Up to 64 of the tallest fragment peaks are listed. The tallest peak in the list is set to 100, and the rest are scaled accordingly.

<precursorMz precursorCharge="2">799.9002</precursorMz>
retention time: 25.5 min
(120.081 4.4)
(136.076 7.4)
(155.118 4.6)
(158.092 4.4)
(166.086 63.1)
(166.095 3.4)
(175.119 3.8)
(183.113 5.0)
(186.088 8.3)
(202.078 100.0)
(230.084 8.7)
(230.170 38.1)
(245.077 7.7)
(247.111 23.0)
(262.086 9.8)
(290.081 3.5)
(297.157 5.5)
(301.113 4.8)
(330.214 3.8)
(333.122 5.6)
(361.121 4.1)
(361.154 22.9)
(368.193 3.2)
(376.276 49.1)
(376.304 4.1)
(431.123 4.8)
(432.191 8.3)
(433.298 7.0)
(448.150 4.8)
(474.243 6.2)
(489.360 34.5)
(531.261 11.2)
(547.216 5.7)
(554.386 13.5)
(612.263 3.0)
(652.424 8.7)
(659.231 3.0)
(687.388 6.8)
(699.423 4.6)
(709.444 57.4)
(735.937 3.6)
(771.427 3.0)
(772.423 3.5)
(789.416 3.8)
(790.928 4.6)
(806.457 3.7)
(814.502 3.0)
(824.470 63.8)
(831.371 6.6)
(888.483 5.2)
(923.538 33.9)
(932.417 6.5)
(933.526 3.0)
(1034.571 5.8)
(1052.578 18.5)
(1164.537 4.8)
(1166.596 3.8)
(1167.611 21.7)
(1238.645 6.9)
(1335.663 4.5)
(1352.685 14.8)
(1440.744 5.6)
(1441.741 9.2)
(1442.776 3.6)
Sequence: VM[+15.9949]NADEVDGYLK[+229.1629]
Reliability: 99%
Modifications: oxidation on M2 and a TMT 6/10/11-plex tag on K12
Molecular formula: C66[13C]4H112N15[15N]O24S
Theoretical neutral mass: 1597.7861 Da
Matched intensity: 60%
Bond coverage: 10 of 11
Measured neutral mass: 1597.786 Da
Order not shown by the fragments: V1-M2
Explained peaks:
(120.081 4.4) [n/a]
(136.076 7.4) [imm Y]
(155.118 4.6) [n/a]
(158.092 4.4) [int NA-28]
(166.086 63.1) [n/a]
(166.095 3.4) [n/a]
(175.119 3.8) [n/a]
(183.113 5.0) [b2-64]
(186.088 8.3) [int NA]
(202.078 100.0) [n/a]
(230.084 8.7) [n/a]
(230.170 38.1) [whole tag]
(245.077 7.7) [int DE]
(247.111 23.0) [b2]
(262.086 9.8) [int M[+15.9949]N]
(290.081 3.5) [n/a]
(297.157 5.5) [b3-64]
(301.113 4.8) [int NAD]
(330.214 3.8) [n/a]
(333.122 5.6) [int M[+15.9949]NA]
(361.121 4.1) [n/a]
(361.154 22.9) [b3]
(368.193 3.2) [b4-64]
(376.276 49.1) [y1]
(376.304 4.1) [n/a]
(431.123 4.8) [n/a]
(432.191 8.3) [b4]
(433.298 7.0) [n/a]
(448.150 4.8) [int M[+15.9949]NAD]
(474.243 6.2) [n/a]
(489.360 34.5) [y2]
(531.261 11.2) [n/a]
(547.216 5.7) [b5]
(554.386 13.5) [n/a]
(612.263 3.0) [b6-64]
(652.424 8.7) [y3]
(659.231 3.0) [b6-17]
(687.388 6.8) [n/a]
(699.423 4.6) [n/a]
(709.444 57.4) [y4]
(735.937 3.6) [n/a]
(771.427 3.0) [n/a]
(772.423 3.5) [n/a]
(789.416 3.8) [n/a]
(790.928 4.6) [n/a]
(806.457 3.7) [y5-18]
(814.502 3.0) [n/a]
(824.470 63.8) [y5]
(831.371 6.6) [n/a]
(888.483 5.2) [n/a]
(923.538 33.9) [y6]
(932.417 6.5) [n/a]
(933.526 3.0) [n/a]
(1034.571 5.8) [y7-18]
(1052.578 18.5) [y7]
(1164.537 4.8) [n/a]
(1166.596 3.8) [n/a]
(1167.611 21.7) [y8]
(1238.645 6.9) [y9]
(1335.663 4.5) [y10-17]
(1352.685 14.8) [y10]
(1440.744 5.6) [n/a]
(1441.741 9.2) [n/a]
(1442.776 3.6) [n/a]

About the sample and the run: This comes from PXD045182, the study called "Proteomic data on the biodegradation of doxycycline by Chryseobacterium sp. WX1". Taxonomy: Chryseobacterium sp. P567. Sample conditions: strain: WX1; material: cells; time: 24 h; medium: doxycycline degradation medium. The proteins underwent trypsin digestion. MS/MS on Orbitrap Exploris 480, fragmentation by HCD.